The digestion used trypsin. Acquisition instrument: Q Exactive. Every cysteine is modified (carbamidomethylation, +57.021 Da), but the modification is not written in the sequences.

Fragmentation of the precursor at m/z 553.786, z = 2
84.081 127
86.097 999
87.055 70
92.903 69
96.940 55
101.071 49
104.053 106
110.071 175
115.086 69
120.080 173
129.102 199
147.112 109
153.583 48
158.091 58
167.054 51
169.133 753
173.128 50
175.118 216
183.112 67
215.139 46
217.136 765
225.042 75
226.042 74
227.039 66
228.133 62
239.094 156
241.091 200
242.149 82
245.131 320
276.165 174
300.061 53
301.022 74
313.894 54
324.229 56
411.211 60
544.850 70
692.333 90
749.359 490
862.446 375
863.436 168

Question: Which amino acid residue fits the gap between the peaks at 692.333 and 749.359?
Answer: The step is 57.026; glycine (G) has residue mass 57.021 and matches it.

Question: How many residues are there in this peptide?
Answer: It contains 10 residues.

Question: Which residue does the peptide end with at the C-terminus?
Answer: Arginine [R].

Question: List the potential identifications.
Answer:
1. LMIGGMVETR: confident, 99%

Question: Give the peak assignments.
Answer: 86.097: immonium L/I | 104.053: immonium M | 158.091: y1-NH3 | 175.118: y1 | 217.136: a2 | 228.133: internal IGG | 245.131: b2 | 276.165: y2 | 692.333: y6 | 749.359: y7 | 862.446: y8

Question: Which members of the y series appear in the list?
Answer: y1, y2, y6, y7 and y8.

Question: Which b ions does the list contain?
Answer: b2.

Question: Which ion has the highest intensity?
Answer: The peak at m/z 86.097 is assigned to immonium L/I, which represents the immonium ion of leucine or isoleucine.

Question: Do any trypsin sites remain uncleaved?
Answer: Missed sites: 0.